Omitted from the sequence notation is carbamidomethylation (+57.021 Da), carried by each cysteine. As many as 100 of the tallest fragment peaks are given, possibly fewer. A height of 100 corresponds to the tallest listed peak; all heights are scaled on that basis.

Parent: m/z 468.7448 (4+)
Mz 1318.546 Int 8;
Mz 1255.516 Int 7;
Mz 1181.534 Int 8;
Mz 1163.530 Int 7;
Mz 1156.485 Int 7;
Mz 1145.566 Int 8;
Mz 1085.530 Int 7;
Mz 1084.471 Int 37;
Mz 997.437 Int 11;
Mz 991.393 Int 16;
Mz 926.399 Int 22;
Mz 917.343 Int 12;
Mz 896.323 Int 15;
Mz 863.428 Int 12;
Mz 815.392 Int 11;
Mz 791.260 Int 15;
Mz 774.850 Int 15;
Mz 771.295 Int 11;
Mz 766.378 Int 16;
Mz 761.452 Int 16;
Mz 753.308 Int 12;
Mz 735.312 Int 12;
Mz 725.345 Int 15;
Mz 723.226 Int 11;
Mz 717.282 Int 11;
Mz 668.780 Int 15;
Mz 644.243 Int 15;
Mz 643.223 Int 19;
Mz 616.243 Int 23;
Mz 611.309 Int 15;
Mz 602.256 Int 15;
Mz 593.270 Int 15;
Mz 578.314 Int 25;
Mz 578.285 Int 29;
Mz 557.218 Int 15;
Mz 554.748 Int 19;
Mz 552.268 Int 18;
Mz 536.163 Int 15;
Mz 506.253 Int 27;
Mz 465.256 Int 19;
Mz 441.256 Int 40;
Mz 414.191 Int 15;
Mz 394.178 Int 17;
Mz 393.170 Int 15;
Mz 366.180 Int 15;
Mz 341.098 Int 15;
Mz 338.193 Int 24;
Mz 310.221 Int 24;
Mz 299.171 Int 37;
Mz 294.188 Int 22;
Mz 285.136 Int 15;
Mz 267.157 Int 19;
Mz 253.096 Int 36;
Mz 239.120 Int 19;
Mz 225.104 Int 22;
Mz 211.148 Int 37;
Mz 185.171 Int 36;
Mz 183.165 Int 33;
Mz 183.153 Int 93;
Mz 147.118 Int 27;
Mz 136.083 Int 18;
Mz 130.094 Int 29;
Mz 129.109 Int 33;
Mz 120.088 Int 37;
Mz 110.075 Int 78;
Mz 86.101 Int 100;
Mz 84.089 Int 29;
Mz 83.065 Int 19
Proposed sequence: IPIVLDHSACSTHFFK - very strong, 99%
Mods: only the fixed ones
Precursor mass error: +5.4 ppm
Cleavages seen: 12 of 15
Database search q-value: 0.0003
Observed mass: 1870.950 Da
Order taken from the database: I1-P2, D6-H7, S11-T12
Explained peaks: y(1) 147.118, y(2) 294.188, y(3) 441.256, y(4) 578.314, y(6) 766.378, y(7) 926.399, y(8) 997.437, y(9) 1084.471, y(11) 2+ 668.780, y(12) 2+ 725.345, y(13) 2+ 774.850, b(2) 211.148, b(15) 2+ 863.428, y(10)-H2O 2+ 602.256, y(11)-H2O 1318.546, a(2) 183.153, internal LDH 366.180

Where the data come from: Recorded for this sample: organism: Helicobacter pylori. Digested with trypsin.